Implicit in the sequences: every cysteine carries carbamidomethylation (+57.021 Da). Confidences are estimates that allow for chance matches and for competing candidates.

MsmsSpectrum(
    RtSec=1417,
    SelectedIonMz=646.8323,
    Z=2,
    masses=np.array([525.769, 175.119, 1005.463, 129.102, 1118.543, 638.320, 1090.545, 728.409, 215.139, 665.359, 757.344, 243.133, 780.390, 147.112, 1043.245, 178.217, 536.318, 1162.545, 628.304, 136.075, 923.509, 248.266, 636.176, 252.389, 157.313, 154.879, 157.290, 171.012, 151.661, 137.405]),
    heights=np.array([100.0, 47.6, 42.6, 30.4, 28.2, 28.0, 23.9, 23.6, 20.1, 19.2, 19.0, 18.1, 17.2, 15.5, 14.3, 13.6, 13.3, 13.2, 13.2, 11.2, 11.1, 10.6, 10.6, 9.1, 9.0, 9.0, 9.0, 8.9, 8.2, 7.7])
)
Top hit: LENRDETFIR (confidence 0.99)
Modifications: none
Theoretical neutral mass: 1291.6521 Da
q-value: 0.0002
Protein's organism: Flavobacterium johnsoniae
Order not shown by the fragments: L1-E2, N3-R4, T7-F8
Fragment ions: 175.119 is y1, 215.139 is a2, 243.133 is b2, 525.769 is y8^2, 536.318 is y4, 628.304 is b5, 638.320 is p-17^2, 665.359 is y5, 757.344 is b6, 780.390 is y6, 1005.463 is b8, 1090.545 is a9, 1118.543 is b9, 1162.545 is y9-17

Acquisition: Sample from Flavobacterium johnsoniae UW101. The sample: strain: UW101; extract: SDS-PAGE gel bands, trypsin digest. The proteins underwent trypsin digestion. Mass spectrometer: Orbitrap Fusion Lumos.